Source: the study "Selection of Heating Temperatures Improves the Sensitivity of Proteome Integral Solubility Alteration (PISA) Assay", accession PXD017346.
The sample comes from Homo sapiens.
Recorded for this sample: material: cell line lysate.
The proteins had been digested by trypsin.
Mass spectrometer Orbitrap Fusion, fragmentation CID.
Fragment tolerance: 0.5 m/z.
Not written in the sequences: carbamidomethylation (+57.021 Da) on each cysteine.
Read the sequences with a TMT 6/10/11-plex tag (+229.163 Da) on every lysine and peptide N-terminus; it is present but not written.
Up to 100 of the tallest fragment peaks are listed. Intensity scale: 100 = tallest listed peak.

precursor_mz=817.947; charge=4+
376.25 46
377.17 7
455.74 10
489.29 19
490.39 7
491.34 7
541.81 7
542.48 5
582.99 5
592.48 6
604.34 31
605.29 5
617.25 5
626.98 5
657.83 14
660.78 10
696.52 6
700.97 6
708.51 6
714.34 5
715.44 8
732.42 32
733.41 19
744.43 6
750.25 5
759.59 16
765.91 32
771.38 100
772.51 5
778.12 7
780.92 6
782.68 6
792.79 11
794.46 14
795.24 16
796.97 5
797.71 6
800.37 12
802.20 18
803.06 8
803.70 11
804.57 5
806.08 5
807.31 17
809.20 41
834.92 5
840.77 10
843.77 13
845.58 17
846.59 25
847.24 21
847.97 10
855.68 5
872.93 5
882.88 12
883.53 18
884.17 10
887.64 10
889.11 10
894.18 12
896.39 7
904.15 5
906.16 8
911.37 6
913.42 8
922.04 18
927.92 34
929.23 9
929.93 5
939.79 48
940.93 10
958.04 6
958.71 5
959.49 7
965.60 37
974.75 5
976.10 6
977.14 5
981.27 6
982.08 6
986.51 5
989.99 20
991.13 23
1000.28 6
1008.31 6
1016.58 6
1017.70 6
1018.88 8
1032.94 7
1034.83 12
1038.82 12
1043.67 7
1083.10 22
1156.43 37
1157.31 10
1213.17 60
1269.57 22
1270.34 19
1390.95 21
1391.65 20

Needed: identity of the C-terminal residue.
K, lysine.

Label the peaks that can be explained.
m/z 376.25: y1
m/z 377.17: y1 iso1
m/z 455.74: b7^2
m/z 489.29: y2
m/z 490.39: y2 iso1
m/z 541.81: b9^2
m/z 604.34: y3
m/z 605.29: y3 iso1
m/z 657.83: b11^2
m/z 715.44: y4-NH3
m/z 732.42: y4
m/z 733.41: y4 iso1
m/z 765.91: b13^2
m/z 800.37: b14-H2O^2
m/z 809.20: b14^2
m/z 845.58: y5
m/z 882.88: b15^2
m/z 927.92: y14^2
m/z 939.79: b16^2
m/z 958.71: y6
m/z 989.99: b17^2
m/z 1043.67: y16^2
m/z 1156.43: b20^2
m/z 1269.57: b22^2
m/z 1390.95: b24^2
m/z 1391.65: y10

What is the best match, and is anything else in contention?
RGPTGVIATTMTDSFLTGQM[Oxidation]LLQDLK
Posterior probability: 99%